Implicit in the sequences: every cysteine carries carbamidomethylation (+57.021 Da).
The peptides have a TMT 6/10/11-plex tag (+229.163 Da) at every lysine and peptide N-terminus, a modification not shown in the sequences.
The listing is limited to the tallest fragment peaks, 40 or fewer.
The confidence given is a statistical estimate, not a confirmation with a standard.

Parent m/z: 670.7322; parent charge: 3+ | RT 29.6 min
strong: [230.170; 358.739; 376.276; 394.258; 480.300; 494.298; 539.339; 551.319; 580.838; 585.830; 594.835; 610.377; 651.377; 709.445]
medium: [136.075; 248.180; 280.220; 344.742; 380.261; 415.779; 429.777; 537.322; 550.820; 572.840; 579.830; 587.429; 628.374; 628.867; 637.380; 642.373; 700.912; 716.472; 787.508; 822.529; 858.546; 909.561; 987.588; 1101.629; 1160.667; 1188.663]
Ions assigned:
ion	m/z
Imm-Y	136.075
cleaved tag	230.170
b2^2	358.739
y1	376.276
b3^2	394.258
b4^2	429.777
b5^2	494.298
y2	539.339
b6^2	551.319
b7-H2O^2	585.830
b1	587.429
b7^2	594.835
y3	610.377
b8-H2O^2	642.373
b8^2	651.377
b9^2	700.912
y4	709.445
b2	716.472
b3	787.508
y5	822.529
b4	858.546
y6	909.561
b5	987.588
b6	1101.629
a7	1160.667
b7	1188.663
Peptide: KEAAENSLVAYK (0.99)
Modified residues: only the fixed ones; Elemental formula: C82[13C]12H155N18[15N]3O26; Monoisotopic mass: 2009.1766 Da; Precursor mass error: -0.9 ppm; Intensity explained: 77%; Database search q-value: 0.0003; Protein match: 14-3-3 protein epsilon (Ywhae, P62260); Location: 142-153; Precursor neutral mass: 2009.175 Da; Order not shown by the fragments: none

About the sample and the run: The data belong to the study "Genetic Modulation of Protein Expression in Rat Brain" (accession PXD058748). The sample was prepared from Rattus norvegicus. Sample details: material: whole brain. The protein sample was treated with trypsin for digestion. The fragmentation method was HCD, and the measurements were made on Orbitrap Fusion.